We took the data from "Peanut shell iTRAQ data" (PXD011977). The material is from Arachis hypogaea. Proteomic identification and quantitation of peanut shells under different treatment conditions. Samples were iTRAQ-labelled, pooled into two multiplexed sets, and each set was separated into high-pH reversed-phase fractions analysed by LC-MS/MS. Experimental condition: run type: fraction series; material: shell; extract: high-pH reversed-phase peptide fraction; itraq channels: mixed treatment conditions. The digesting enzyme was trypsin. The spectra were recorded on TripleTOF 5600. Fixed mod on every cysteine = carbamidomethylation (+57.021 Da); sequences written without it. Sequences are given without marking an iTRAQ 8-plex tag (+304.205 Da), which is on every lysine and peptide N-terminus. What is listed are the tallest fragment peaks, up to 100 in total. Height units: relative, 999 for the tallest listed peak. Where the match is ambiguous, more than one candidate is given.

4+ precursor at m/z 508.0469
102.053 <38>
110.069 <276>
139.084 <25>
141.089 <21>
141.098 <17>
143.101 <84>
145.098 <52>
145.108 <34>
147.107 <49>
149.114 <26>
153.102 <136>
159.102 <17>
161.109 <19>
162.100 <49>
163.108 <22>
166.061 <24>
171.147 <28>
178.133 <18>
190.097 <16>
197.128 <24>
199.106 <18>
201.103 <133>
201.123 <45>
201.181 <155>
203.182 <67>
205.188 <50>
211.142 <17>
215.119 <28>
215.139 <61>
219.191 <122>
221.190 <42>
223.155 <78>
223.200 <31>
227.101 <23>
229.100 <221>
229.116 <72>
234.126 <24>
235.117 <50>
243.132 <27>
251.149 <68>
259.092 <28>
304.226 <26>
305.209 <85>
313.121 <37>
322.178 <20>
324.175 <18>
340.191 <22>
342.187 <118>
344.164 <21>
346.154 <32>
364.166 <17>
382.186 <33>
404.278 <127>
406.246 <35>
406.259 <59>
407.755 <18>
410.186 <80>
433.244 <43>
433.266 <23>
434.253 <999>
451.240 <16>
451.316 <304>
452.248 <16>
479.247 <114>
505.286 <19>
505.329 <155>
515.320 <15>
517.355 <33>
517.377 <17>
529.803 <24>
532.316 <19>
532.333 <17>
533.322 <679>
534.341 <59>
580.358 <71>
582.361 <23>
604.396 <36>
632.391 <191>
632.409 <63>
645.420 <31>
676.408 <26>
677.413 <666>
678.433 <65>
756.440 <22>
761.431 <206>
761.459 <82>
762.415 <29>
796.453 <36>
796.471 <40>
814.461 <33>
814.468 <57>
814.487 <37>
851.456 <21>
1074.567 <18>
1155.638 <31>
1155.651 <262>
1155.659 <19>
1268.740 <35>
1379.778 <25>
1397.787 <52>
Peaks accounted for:
y1 +K: 451.316
y2 +E: 580.358
y3 +P: 677.413
y4 +H: 814.468
y6++ +ML: 529.803
y7 +P: 1155.651
y8 +L: 1268.740
y9 +E: 1397.787
b1 +E: 434.253
b2 +V: 533.322
b3 +V: 632.391
b4 +E: 761.431
y4-H2O: 796.453
y9-H2O: 1379.778
b2-H2O: 515.320
a1: 406.259
a2: 505.329
a3: 604.396
internal PE-CO: 199.106
internal VE-CO: 201.123
internal LP: 211.142
internal EL-CO: 215.139
internal LH-CO: 223.155
internal PE: 227.101
internal PM: 229.100
internal VE: 229.116
internal HP: 235.117
internal EL: 243.132
internal LH: 251.149
internal LPM: 342.187
Imm-E: 102.053
Imm-H: 110.069
tag ion: 305.209
Best hit: EVVELPMLHPEK (very strong)
PTMs: only the fixed ones
Elemental formula: C78[13C]14H153N21[15N]2O25S
Calculated monoisotopic mass: 2028.1539 Da
Error: +2.3 ppm
Share of listed intensity explained: 65%
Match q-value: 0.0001
Measured neutral mass: 2028.158 Da
Stretches of unproven order: M7-L8